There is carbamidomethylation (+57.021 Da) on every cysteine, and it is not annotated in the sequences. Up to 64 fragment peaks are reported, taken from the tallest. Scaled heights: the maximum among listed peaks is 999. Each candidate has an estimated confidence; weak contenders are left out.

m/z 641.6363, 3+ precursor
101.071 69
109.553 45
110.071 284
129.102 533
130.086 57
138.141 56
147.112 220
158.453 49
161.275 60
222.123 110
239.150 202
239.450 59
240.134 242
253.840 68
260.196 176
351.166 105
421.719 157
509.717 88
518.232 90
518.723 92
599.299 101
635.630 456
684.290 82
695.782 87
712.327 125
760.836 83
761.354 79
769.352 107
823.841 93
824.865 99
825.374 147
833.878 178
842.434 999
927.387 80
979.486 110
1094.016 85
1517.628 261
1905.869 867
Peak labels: 147.112 [y(1)], 260.196 [y(2)], 842.434 [y(7)], 421.719 [y(7)++], 979.486 [y(8)], 712.327 [y(12)++], 769.352 [y(13)++], 833.878 [y(14)++], 129.102 [y(1)-H2O], 130.086 [y(1)-NH3], 760.836 [y(13)-NH3++], 824.865 [y(14)-H2O++], 239.150 [b(2)-H2O], 240.134 [b(2)-NH3], 684.290 [b(6)-H2O], 927.387 [b(8)-NH3], 695.782 [b(12)-NH3++], 1517.628 [b(13)-H2O], 823.841 [b(14)-NH3++], 101.071 [a(1)], 635.630 [precursor-H2O+++], 110.071 [imm(H)], 825.374 [y(14)-H2O++ 13C]
Plausible peptides:
- QKENSDQNHPDNQQLK, 0.90
Mods: none | Calculated monoisotopic mass: 1921.8878 Da | Bond coverage: 7 of 15 | Observed mass: 1921.887 Da

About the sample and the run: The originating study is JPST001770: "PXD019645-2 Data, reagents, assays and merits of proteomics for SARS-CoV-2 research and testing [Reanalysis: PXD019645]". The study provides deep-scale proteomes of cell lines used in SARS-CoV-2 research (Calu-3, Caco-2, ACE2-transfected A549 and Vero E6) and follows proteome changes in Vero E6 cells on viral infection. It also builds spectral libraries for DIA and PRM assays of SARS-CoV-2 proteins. The protease used was trypsin. MS instrument: Orbitrap Fusion Lumos.